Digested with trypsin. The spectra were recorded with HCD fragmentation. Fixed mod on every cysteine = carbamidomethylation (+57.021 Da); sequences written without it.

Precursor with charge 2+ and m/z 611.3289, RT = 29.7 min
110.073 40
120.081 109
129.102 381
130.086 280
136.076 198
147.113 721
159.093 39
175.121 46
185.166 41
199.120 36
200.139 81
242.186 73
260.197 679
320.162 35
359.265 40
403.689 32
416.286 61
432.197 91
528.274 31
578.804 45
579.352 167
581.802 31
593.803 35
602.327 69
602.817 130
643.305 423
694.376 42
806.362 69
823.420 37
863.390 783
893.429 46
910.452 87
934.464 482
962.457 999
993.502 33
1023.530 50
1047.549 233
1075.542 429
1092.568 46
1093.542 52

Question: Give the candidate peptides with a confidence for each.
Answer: (ac)-RLSEDYGVLK
ID confidence: 99%

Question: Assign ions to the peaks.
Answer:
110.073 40 ?
120.081 109 ?
129.102 381 y1-H2O
130.086 280 y1-NH3
136.076 198 Imm-Y
147.113 721 y1
159.093 39 ?
175.121 46 ?
185.166 41 ?
199.120 36 b1
200.139 81 ?
242.186 73 y2-H2O
260.197 679 y2
320.162 35 internal YGV
359.265 40 y3
403.689 32 b6^2+
416.286 61 y4
432.197 91 b7^2+
528.274 31 b4
578.804 45 ?
579.352 167 y5
581.802 31 ?
593.803 35 ?
602.327 69 p-H2O^2+
602.817 130 p-NH3^2+
643.305 423 b5
694.376 42 y6
806.362 69 b6
823.420 37 y7
863.390 783 b7
893.429 46 y8-NH3
910.452 87 y8
934.464 482 a8
962.457 999 b8
993.502 33 ?
1023.530 50 y9
1047.549 233 a9
1075.542 429 b9
1092.568 46 ?
1093.542 52 ?

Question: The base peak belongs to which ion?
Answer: mz=962.457; ion=b8; description=the first 8 residues (RLSEDYGV), charge 1+